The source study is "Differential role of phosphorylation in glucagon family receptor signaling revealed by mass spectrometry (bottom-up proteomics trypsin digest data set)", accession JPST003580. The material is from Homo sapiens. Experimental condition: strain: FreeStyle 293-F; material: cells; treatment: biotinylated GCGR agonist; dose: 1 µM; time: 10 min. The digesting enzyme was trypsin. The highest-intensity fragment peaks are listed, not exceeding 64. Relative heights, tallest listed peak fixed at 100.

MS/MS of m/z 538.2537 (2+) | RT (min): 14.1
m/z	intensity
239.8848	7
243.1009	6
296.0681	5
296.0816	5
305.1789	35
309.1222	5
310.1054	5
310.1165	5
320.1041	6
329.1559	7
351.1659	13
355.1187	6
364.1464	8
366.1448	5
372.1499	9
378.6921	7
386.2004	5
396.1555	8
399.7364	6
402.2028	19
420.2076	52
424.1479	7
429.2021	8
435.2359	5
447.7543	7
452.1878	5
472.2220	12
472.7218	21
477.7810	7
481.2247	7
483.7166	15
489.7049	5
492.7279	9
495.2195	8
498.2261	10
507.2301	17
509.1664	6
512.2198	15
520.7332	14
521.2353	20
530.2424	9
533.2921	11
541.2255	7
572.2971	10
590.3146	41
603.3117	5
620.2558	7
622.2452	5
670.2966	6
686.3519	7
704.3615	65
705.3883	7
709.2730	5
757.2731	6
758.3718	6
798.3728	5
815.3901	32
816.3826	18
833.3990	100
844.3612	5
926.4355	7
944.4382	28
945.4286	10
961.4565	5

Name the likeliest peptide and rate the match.
1) (cam)-GQENGLDGTK - probable

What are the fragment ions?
[(305.1789, "y3 +GTK"), (420.2076, "y4 +D"), (533.2921, "y5 +L"), (590.3146, "y6 +G"), (704.3615, "y7 +N"), (833.3990, "y8 +E"), (961.4565, "y9 +Q"), (372.1499, "b3 +(cam)-GQE"), (402.2028, "y4-H2O"), (572.2971, "y6-H2O"), (686.3519, "y7-H2O"), (815.3901, "y8-H2O"), (944.4382, "y9-NH3"), (472.2220, "y9-H2O^2"), (472.7218, "y9-NH3^2"), (355.1187, "b3-NH3")]

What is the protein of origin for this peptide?
Ubiquitin-associated protein 2-like (UBAP2L, Q14157), residues 152 to 161.

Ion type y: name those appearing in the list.
y3, y4, y5, y6, y7, y8 and y9.

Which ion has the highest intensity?
The ion at m/z 833.3990 is y8, corresponding to the last 8 residues (ENGLDGTK), charge 1+.

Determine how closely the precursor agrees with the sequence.
Theoretical m/z 538.2544; mass error -1.2 ppm.